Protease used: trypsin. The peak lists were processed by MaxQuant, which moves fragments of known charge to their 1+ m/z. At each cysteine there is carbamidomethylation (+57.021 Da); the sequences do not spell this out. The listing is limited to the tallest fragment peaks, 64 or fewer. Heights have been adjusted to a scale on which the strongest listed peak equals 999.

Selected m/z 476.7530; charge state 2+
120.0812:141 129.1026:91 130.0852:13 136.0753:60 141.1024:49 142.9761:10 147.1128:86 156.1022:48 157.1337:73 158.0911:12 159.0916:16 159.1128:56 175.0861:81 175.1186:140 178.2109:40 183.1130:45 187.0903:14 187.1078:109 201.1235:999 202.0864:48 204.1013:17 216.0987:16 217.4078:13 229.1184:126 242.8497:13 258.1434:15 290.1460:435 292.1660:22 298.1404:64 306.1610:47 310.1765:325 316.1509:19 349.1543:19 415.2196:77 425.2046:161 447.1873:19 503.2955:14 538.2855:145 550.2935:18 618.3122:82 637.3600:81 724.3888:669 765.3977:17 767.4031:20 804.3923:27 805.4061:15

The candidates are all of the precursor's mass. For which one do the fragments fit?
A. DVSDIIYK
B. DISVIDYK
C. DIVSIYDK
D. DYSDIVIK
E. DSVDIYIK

Choice B (DISVIDYK).

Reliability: 99%
Assigned peaks:
  147.1128 y1
  310.1765 y2
  425.2046 y3
  538.2855 y4
  637.3600 y5
  724.3888 y6
  229.1184 b2
  316.1509 b3
  415.2196 b4
  129.1026 y1-H2O
  130.0852 y1-NH3
  292.1660 y2-H2O
  298.1404 b3-H2O
  201.1235 a2
  159.1128 internal SV-CO
  187.1078 internal SV
  136.0753 Imm-Y